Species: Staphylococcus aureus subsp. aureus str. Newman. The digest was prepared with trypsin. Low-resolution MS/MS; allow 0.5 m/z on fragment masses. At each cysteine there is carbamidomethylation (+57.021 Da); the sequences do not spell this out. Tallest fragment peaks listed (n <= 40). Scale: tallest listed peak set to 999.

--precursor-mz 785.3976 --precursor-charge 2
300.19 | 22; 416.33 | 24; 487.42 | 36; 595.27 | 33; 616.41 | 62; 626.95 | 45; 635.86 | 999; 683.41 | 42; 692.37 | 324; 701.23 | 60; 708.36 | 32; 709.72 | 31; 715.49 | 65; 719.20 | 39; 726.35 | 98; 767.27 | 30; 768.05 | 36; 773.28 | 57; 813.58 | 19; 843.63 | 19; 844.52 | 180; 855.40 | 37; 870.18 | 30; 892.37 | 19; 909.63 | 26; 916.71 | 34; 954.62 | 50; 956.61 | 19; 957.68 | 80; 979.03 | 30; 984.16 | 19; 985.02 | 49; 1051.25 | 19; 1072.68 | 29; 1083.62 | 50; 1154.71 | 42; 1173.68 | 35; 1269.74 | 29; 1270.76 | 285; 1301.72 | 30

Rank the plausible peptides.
{"GELPTDIEVEAFNK[+8.0142]": "confident"}

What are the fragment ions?
b3 300.19
y3 416.33
y4 487.42
b6-H2O 595.27
y5 616.41
y11-H2O++ 626.95
y11++ 635.86
y12-H2O++ 683.41
y12++ 692.37
b7-H2O 708.36
y6 715.49
b7 726.35
y7 844.52
b8 855.40
b9 954.62
y8 957.68
y9 1072.68
b10 1083.62
b11 1154.71
y10 1173.68
y11 1270.76
b12 1301.72

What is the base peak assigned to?
m/z 635.86 corresponds to y11++, i.e. the last 11 residues (PTDIEVEAFNK), charge 2+.

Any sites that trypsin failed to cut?
None were missed.